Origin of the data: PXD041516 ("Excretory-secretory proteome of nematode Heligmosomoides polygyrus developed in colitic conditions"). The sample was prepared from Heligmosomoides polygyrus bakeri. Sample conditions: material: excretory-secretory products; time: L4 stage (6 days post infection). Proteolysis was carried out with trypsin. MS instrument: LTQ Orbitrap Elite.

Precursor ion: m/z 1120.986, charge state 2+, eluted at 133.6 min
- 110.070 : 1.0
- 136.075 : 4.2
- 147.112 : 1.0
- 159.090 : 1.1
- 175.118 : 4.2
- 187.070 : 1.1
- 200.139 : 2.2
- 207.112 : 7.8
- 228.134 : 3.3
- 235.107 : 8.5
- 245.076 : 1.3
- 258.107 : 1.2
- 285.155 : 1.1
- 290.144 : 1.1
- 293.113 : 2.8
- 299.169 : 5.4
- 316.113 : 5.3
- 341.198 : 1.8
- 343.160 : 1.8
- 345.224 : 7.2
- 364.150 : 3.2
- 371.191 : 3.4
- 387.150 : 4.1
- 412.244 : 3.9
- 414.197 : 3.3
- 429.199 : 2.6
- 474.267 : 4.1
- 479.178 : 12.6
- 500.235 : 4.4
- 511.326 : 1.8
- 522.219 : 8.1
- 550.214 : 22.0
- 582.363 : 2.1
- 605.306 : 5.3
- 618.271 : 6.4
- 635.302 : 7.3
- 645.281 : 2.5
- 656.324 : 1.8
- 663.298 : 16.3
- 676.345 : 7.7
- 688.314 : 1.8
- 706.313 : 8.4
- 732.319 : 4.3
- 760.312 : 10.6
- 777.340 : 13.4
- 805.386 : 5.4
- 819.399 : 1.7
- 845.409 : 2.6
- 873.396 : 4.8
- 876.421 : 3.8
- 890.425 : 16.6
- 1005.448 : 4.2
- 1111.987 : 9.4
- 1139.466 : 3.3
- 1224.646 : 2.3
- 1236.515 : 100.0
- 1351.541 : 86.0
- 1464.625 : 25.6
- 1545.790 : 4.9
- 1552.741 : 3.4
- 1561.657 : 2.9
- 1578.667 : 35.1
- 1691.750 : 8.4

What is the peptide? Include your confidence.
AYEDALNIDPC[+45.9877]NAEAMEGLR
Conf.: 0.99

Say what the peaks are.
y11 = 1236.52 | y12 = 1351.54 | y14 = 1578.67 | y13 = 1464.63 | b5 = 550.21 | b8 = 890.43 | b6 = 663.30 | b7 = 777.34 | b4 = 479.18 | b7-NH3 = 760.31 | precursor-H2O++ = 1111.99 | b2 = 235.11 | y15 = 1691.75 | a5 = 522.22 | a2 = 207.11 | y6 = 676.35 | a6 = 635.30 | y3 = 345.22 | y7 = 805.39 | ALN internal = 299.17 | EDA internal = 316.11 | y5 = 605.31 | b8-NH3 = 873.40 | imm(Y) = 136.08 | y1 = 175.12 | b9 = 1005.45 | y4 = 474.27 | y8 = 876.42 | y10 = 1139.47 | DALN internal = 414.20 | LN internal = 228.13 | b3 = 364.15 | YE internal = 293.11 | EDAL internal = 429.20 | b6-H2O = 645.28 | LN-CO internal = 200.14 | NID internal = 343.16 | ED internal = 245.08 | DA internal = 187.07

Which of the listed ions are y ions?
y1, y3, y4, y5, y6, y7, y8, y10, y11, y12, y13, y14 and y15.

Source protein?
Stress-induced-phosphoprotein 1 (A0A183GEK3), residues 190 to 209; it is shared, with other genes numbering 1.

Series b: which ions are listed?
b2, b3, b4, b5, b6, b7, b8 and b9.

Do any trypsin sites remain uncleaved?
Zero missed sites.